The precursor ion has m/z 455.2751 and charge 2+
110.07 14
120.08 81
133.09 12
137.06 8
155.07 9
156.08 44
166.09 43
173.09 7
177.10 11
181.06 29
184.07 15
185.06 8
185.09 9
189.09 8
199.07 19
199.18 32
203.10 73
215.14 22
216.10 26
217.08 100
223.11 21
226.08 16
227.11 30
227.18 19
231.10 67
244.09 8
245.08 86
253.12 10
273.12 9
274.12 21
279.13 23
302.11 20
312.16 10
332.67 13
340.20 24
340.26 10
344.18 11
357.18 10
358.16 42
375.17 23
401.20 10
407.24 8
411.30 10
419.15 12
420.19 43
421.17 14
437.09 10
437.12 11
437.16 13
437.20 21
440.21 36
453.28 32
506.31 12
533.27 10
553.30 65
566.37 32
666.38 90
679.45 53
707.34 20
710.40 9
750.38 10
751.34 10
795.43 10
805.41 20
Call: TELLILAH
Probability: 99%
Alternative assignments: none
Modified residues: none | Calculated monoisotopic mass: 908.5331 Da | Precursor error: +2.8 ppm | Share of listed intensity explained: 25% | Bonds covered: 6 of 7 | Protein match: Spatacsin (SPG11, Q96JI7) | Taxon: Homo sapiens | Precursor neutral mass: 908.536 Da | Order not shown by the fragments: T1-E2
Fragment assignments:
mz,ion
110.07,Imm-H
156.08,y1
203.10,a2
227.11,y2
231.10,b2
340.20,y3
340.26,internal LLI
344.18,b3
411.30,internal LILA
453.28,y4
566.37,y5
679.45,y6

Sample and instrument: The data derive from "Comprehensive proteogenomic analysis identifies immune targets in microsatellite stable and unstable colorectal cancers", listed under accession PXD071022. Species: Homo sapiens. Experimental condition: material: primary tumor tissue (large intestine); clinical group: colorectal adenocarcinoma; extract: HLA class I peptides (W6/32 immunoprecipitation). Was there a digestion step? No, the peptides were measured without protease treatment. Acquired on Orbitrap Ascend.